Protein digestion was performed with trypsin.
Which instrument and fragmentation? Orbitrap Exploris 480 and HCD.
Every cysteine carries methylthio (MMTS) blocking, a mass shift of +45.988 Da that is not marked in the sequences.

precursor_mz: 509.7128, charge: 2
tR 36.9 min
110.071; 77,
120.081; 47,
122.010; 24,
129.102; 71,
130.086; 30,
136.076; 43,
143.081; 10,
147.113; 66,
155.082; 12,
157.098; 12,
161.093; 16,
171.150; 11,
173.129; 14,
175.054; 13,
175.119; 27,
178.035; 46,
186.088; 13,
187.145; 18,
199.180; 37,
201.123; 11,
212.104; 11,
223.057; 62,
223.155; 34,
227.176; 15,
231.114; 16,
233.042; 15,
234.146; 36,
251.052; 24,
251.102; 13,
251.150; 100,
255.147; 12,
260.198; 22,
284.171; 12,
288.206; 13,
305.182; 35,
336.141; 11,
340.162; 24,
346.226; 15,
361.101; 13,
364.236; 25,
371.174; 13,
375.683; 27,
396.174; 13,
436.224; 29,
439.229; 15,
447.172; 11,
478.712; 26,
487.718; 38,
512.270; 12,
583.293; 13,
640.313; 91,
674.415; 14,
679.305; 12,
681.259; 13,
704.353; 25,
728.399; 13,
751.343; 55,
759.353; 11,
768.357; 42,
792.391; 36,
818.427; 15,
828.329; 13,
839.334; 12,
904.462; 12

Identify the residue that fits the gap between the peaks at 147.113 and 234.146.
Peak-to-peak difference 87.033; matches serine (S), residue mass 87.032.

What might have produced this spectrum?
CTQGFMASK
Est. probability: 99%

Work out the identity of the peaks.
120.081 = imm. F, 122.010 = a1, 129.102 = y1-H2O, 130.086 = y1-NH3, 147.113 = y1, 223.057 = a2, 233.042 = b2-H2O, 234.146 = y2, 251.052 = b2, 305.182 = y3, 361.101 = b3-H2O, 375.683 = y7-H2O++, 436.224 = y4, 583.293 = y5, 640.313 = y6, 751.343 = y7-NH3

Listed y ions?
y1, y2, y3, y4, y5 and y6.

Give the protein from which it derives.
Aa1018 (Vtn, Q7TQ11), residues 28 to 36.

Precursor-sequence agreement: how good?
The computed m/z is 509.7114; the error is therefore +2.8 ppm.